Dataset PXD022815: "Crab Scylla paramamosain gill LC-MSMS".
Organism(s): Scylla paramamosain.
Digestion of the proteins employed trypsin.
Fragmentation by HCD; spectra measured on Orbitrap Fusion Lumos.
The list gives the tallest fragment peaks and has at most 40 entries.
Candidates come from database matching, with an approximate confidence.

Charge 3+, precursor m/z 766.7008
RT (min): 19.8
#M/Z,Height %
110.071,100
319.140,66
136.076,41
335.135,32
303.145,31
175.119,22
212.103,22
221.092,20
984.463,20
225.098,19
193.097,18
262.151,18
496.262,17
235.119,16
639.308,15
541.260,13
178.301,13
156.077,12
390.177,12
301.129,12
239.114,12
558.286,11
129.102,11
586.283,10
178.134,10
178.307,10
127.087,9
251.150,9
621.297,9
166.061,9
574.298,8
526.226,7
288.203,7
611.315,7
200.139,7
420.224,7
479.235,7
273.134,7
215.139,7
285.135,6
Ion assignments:
m/z 175.119: y1
m/z 262.151: y2
m/z 496.262: y4
m/z 984.463: y8
m/z 239.114: b2
m/z 526.226: b5
m/z 639.308: b6
m/z 479.235: y4-NH3
m/z 621.297: b6-H2O
m/z 611.315: a6
m/z 110.071: H immonium
m/z 136.076: Y immonium
Likeliest peptide: HTETGIITSPNYPNNYPHSR
Confidence: fairly confident, 90%
PTMs: none
Formula: C100H148N30O33
Precursor error: -0.8 ppm
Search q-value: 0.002
Protein: Cubilin (O3P69_001286, A0AAW0URK2)
Residues: 1821-1840
Precursor neutral mass: 2297.081 Da
Residues the ladder does not order: H1-T2, E3-G5, I7-Y12, P13-Y16, P17-H18